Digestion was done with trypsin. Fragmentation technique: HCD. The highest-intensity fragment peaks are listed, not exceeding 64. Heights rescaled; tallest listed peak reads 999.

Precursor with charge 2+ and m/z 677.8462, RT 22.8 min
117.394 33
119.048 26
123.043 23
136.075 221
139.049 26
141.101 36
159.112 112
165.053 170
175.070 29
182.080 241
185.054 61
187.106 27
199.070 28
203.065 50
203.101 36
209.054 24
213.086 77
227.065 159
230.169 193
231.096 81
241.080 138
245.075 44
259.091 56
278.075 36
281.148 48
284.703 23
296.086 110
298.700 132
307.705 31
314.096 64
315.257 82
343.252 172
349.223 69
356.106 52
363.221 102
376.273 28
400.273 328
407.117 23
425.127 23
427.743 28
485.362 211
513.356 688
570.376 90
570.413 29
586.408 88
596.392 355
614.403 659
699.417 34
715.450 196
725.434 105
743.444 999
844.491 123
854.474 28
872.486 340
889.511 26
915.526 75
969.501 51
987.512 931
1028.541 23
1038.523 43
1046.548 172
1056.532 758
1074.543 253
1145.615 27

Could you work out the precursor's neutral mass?
From (m/z − 1.00728) × 2 we get 1353.678 Da.

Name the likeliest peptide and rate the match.
* (tmt)-LGLTEEDSVY [high, 99%]

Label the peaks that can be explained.
136.075 imm. Y
159.112 internal SV-CO
175.070 internal DS-CO
182.080 y(1)
185.054 internal DS-H2O
187.106 internal SV
203.065 internal DS
203.101 internal TE-CO
213.086 internal TE-H2O
227.065 internal ED-H2O
230.169 whole tag
231.096 internal TE
241.080 internal EE-H2O
245.075 internal ED
259.091 internal EE
281.148 y(2)
315.257 a(1)
343.252 b(1)
400.273 b(2)
485.362 a(3)
513.356 b(3)
586.408 a(4)
596.392 b(4)-H2O
614.403 b(4)
715.450 a(5)
725.434 b(5)-H2O
743.444 b(5)
844.491 a(6)
854.474 b(6)-H2O
872.486 b(6)
969.501 b(7)-H2O
987.512 b(7)
1046.548 a(8)
1056.532 b(8)-H2O
1074.543 b(8)

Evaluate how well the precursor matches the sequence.
Theory gives m/z 677.8506; the error is then -6.5 ppm.

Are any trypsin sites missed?
There are none.